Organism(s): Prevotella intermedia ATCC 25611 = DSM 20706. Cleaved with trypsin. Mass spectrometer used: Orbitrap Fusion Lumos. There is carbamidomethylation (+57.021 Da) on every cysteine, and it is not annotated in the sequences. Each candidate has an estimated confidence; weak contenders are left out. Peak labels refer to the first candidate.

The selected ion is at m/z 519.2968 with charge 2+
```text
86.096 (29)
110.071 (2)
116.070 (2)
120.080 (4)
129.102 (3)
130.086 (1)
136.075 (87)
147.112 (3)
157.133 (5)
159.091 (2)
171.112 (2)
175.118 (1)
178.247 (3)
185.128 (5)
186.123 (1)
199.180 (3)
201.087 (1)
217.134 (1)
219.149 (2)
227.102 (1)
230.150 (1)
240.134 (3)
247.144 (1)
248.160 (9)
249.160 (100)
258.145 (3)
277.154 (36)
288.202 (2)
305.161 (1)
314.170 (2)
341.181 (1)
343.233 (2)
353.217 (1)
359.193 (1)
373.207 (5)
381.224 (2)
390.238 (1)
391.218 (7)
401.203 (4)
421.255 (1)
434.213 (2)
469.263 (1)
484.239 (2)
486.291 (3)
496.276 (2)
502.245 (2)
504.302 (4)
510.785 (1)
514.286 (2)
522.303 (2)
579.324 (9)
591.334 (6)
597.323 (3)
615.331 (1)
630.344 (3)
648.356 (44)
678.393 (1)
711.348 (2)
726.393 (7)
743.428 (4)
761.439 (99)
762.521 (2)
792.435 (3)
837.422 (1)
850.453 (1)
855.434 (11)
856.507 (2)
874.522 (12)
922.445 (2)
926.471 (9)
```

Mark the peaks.
147.112  y1 +K
248.160  y2 +T
391.218  y3 +E(me)
504.302  y4 +L
591.334  y5 +S
648.356  y6 +G
761.439  y7 +L
381.224  y7++
874.522  y8 +L
277.154  b2 +YL
390.238  b3 +L
129.102  y1-H2O
130.086  y1-NH3
230.150  y2-H2O
373.207  y3-H2O
486.291  y4-H2O
630.344  y6-H2O
743.428  y7-H2O
856.507  y8-H2O
249.160  a2
510.785  precursor-NH3++
171.112  int(LG)
240.134  int(LGS-H2O)
258.145  int(LGS)
401.203  int(GSLE(me))
86.096  imm(L/I)
136.075  imm(Y)

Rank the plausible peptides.
1) YLLGSLE(me)TK (confidence 90%)

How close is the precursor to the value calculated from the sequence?
The mass error is -1.4 ppm, as the calculated m/z is 519.2975.